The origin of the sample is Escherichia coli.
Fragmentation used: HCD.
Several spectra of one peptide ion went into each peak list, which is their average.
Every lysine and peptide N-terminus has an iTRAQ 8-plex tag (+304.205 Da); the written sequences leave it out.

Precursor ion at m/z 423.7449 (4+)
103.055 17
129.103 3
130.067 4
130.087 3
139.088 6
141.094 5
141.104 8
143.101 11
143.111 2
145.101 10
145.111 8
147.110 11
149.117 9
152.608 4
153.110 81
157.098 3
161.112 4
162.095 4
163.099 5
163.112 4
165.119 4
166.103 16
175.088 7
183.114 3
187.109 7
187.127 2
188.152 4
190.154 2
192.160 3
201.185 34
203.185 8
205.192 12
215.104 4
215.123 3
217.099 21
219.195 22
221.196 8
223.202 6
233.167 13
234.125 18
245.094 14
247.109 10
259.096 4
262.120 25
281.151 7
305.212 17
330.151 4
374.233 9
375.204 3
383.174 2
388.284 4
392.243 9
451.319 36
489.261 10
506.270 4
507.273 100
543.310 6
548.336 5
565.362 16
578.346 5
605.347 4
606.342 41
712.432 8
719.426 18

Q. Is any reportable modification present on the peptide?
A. No reportable modification.

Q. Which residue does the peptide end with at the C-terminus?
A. K = lysine.

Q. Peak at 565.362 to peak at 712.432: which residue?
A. A difference of 147.070 is observed; it matches phenylalanine (F), residue mass 147.068.

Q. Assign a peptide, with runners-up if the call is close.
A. SDVLFNFNK
P(correct): 0.99

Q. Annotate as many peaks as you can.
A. 305.21 (cleaved tag); 375.20 (int LFN); 392.24 (b1); 451.32 (y1); 489.26 (b2-H2O); 507.27 (b2); 548.34 (y2-NH3); 565.36 (y2); 578.35 (a3); 606.34 (b3); 712.43 (y3); 719.43 (b4)

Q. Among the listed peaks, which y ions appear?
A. y1, y2 and y3.

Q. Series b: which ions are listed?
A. b1, b2, b3 and b4.

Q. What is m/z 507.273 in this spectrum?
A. Peak at m/z 507.273, assigned b2: the first 2 residues (SD), charge 1+.